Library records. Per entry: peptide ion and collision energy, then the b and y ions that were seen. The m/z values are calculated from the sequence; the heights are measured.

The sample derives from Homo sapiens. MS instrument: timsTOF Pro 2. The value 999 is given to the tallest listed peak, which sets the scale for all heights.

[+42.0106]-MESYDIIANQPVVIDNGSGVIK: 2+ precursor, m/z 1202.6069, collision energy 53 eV
260.197 = 645 y2
303.101 = 497 b2
359.265 = 188 y3
390.133 = 605 b3
553.196 = 245 b4
560.340 = 280 y6
668.223 = 999 b5
674.383 = 639 y7
781.307 = 394 b6
789.410 = 263 y8
894.391 = 445 b7
902.494 = 811 y9
965.428 = 599 b8
1001.563 = 200 y10
1079.471 = 183 b9
1197.684 = 417 y12
1207.530 = 331 b10
1325.742 = 320 y13
1439.785 = 257 y14
1510.822 = 308 y15
1623.906 = 377 y16

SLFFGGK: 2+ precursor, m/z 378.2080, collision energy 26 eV
261.156 = 647 y3
408.224 = 530 y4
495.260 = 491 b4
555.293 = 999 y5
668.377 = 474 y6

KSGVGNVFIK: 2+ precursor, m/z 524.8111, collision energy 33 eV
260.197 = 681 y2
372.224 = 562 b4
407.265 = 666 y3
506.334 = 222 y4
543.289 = 829 b6
620.377 = 289 y5
642.357 = 999 b7
677.398 = 814 y6
776.466 = 599 y7
789.425 = 747 b8
833.488 = 873 y8
902.509 = 377 b9
920.520 = 674 y9

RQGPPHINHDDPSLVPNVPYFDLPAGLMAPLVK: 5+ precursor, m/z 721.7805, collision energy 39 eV
439.241 = 519 b4
456.318 = 999 y4
527.355 = 779 y5
576.786 = 480 b10²⁺
634.300 = 841 b11²⁺
658.396 = 763 y6
673.353 = 527 b6
682.826 = 621 b12²⁺
726.342 = 771 b13²⁺
771.480 = 354 y7
782.884 = 653 b14²⁺
828.501 = 692 y8
832.419 = 661 b15²⁺
899.538 = 621 y9
900.480 = 739 b8
937.966 = 755 b17²⁺
987.501 = 747 b18²⁺
996.591 = 433 y10
1037.539 = 354 b9
1077.605 = 71 y20²⁺
1152.566 = 551 b10
1267.593 = 189 b11

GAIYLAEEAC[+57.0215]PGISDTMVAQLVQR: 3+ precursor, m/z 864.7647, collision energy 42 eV
402.246 = 847 y3
405.213 = 415 b4
515.330 = 686 y4
518.297 = 483 b5
589.334 = 593 b6
643.389 = 999 y5
714.426 = 305 y6
718.377 = 576 b7
757.903 = 703 y14²⁺
813.494 = 584 y7
837.919 = 914 y15²⁺
847.420 = 279 b8
873.437 = 610 y16²⁺
918.457 = 229 b9
944.535 = 313 y8
1160.609 = 390 y10
1247.641 = 296 y11
1345.646 = 203 b13

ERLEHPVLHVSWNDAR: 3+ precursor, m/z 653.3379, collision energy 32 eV
381.698 = 752 b6²⁺
492.736 = 834 y8²⁺
528.278 = 816 b4
556.304 = 843 b9²⁺
647.339 = 999 y11²⁺
661.305 = 632 y5
665.337 = 825 b5
748.337 = 752 y6
847.406 = 376 y7
856.929 = 742 b14²⁺
861.458 = 697 b7
974.542 = 651 b8
984.465 = 798 y8
1097.549 = 522 y9

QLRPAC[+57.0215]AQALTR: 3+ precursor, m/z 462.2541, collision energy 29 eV
276.167 = 214 y2
389.251 = 159 y3
398.251 = 203 b3
399.208 = 356 b7²⁺
460.288 = 999 y4
494.256 = 319 y9²⁺
495.304 = 255 b4
555.298 = 122 b10²⁺
566.341 = 229 b5
572.306 = 206 y10²⁺
588.346 = 701 y5
628.848 = 307 y11²⁺
659.383 = 313 y6
726.372 = 310 b6
797.409 = 180 b7
819.414 = 353 y7
925.467 = 159 b8
987.504 = 197 y9

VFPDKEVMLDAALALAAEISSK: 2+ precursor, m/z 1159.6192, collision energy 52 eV
434.261 = 647 y4
563.304 = 875 y5
587.319 = 856 b5
705.378 = 999 y7
716.361 = 913 b6
815.430 = 894 b7
818.462 = 818 y8
889.499 = 209 y9
946.470 = 771 b8
1002.583 = 276 y10
1059.554 = 238 b9
1144.657 = 266 y12
1245.618 = 561 b11
1316.656 = 276 b12
1429.740 = 352 b13
1503.809 = 599 y15
1613.861 = 86 b15

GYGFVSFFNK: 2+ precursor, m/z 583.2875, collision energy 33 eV
221.092 = 209 b2
261.156 = 459 y2
408.224 = 397 y3
425.182 = 422 b4
524.250 = 454 b5
555.293 = 262 y4
611.282 = 311 b6
642.325 = 987 y5
741.393 = 999 y6
888.461 = 74 y7
945.483 = 799 y8
1019.462 = 397 b9

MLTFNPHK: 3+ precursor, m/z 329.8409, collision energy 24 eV
191.116 = 440 y3²⁺
245.132 = 461 b2
284.172 = 547 y2
346.180 = 172 b3
372.195 = 384 y6²⁺
381.224 = 999 y3
495.267 = 393 y4
642.336 = 191 y5
743.383 = 341 y6

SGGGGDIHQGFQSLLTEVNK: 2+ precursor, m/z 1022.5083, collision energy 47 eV
360.224 = 910 y3
489.267 = 888 y4
544.236 = 999 b7
590.314 = 577 y5
681.295 = 666 b8
703.398 = 744 y6
809.354 = 500 b9
1013.444 = 377 b11
1031.573 = 555 y9
1235.663 = 899 y11
1454.702 = 300 b15
1500.781 = 522 y13

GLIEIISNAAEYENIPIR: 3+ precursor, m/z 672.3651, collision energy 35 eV
284.197 = 378 b3
288.203 = 490 y2
385.256 = 990 y3
413.239 = 439 b4
452.748 = 448 y7²⁺
498.340 = 350 y4
526.324 = 527 b5
552.788 = 593 y9²⁺
612.383 = 654 y5
639.408 = 579 b6
688.844 = 523 y12²⁺
726.440 = 229 b7
741.425 = 999 y6
745.386 = 378 y13²⁺
801.928 = 392 y14²⁺
840.483 = 383 b8
904.489 = 939 y7
911.520 = 299 b9
982.557 = 318 b10
1033.531 = 481 y8
1104.568 = 271 y9
1111.599 = 434 b11
1175.605 = 383 y10
1289.648 = 196 y11
1376.680 = 266 y12
1403.705 = 401 b13
1489.765 = 107 y13

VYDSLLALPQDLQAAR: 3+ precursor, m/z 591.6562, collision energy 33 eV
378.166 = 69 b3
445.252 = 669 y4
449.741 = 669 y8²⁺
506.283 = 692 y9²⁺
558.336 = 69 y5
578.282 = 422 b5
673.363 = 953 y6
691.366 = 261 b6
801.421 = 999 y7
898.474 = 599 y8
1011.558 = 184 y9
1082.595 = 599 y10